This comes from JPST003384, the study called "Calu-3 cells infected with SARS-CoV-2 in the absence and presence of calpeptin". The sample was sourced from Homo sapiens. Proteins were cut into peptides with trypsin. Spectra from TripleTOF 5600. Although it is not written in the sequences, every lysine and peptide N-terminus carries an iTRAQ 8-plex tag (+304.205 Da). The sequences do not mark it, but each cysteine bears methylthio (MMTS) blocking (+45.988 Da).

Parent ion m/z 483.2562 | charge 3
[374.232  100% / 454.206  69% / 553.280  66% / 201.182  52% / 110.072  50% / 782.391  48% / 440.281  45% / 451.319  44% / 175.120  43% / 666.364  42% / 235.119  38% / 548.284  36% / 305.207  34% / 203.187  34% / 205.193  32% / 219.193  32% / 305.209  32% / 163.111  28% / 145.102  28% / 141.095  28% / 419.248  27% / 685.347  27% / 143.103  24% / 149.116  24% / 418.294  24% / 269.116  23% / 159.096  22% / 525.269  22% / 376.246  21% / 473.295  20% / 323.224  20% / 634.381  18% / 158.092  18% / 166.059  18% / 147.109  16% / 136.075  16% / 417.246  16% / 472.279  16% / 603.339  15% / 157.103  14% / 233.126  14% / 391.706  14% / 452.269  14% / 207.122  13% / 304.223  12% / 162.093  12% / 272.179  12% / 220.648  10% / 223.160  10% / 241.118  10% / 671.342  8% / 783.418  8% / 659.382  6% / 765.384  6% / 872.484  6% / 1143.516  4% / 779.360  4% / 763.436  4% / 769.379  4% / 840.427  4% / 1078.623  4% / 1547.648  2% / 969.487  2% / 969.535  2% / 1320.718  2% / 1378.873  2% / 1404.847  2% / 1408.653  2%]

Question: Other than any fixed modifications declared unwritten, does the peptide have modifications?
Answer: None to report.

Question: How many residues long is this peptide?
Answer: The peptide has 9 residues.

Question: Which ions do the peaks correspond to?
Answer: 110.07 (imm H), 158.09 (y1-NH3), 175.12 (y1), 391.71 (y6++), 417.25 (y3), 454.21 (b1), 548.28 (y4), 553.28 (b2), 666.36 (b3), 685.35 (y5), 765.38 (y6-NH3), 782.39 (y6)

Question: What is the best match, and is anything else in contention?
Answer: CVLPHMIER
Match probability: 0.99

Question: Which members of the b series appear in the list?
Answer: b1, b2 and b3.